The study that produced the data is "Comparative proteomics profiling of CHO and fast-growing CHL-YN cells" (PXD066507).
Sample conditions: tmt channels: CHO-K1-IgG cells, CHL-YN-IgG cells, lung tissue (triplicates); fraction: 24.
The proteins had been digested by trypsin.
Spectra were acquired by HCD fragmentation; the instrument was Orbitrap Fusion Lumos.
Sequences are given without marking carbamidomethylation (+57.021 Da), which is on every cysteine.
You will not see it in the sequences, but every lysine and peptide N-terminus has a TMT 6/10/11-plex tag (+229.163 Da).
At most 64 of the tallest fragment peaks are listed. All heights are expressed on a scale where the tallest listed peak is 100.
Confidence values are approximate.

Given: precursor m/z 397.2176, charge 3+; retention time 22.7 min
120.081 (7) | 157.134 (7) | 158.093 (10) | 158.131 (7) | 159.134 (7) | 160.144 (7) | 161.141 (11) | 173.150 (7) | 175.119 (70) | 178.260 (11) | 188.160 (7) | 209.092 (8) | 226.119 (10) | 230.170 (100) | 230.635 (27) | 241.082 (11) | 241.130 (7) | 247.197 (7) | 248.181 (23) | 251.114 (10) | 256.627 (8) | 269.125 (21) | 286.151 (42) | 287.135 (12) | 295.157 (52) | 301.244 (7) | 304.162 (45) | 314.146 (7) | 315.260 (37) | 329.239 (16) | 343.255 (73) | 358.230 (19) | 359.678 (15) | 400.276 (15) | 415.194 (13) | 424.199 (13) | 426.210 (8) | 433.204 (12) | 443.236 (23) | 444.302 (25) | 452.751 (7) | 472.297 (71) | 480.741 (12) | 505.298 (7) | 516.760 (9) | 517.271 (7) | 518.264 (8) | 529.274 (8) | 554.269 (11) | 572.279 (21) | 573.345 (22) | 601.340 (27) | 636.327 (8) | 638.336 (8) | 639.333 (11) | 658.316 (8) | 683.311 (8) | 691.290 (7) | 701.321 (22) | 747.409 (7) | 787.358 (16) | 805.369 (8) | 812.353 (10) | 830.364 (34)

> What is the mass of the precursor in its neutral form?
1188.631 Da, obtained as 3 × (m/z − 1.00728).

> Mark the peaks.
  158.093 y1-NH3
  175.119 y1
  230.170 tag ion
  230.635 y3 2+
  286.151 y2-H2O
  287.135 y2-NH3
  295.157 y4 2+
  304.162 y2
  315.260 a1
  343.255 b1
  359.678 y5 2+
  415.194 y6-H2O 2+
  424.199 y6 2+
  443.236 y3-NH3
  444.302 a2
  472.297 b2
  572.279 y4-NH3
  573.345 a3
  601.340 b3
  701.321 y5-NH3
  830.364 y6-NH3

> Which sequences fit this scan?
LEEERER
Probability: 0.99
Alternative assignments: none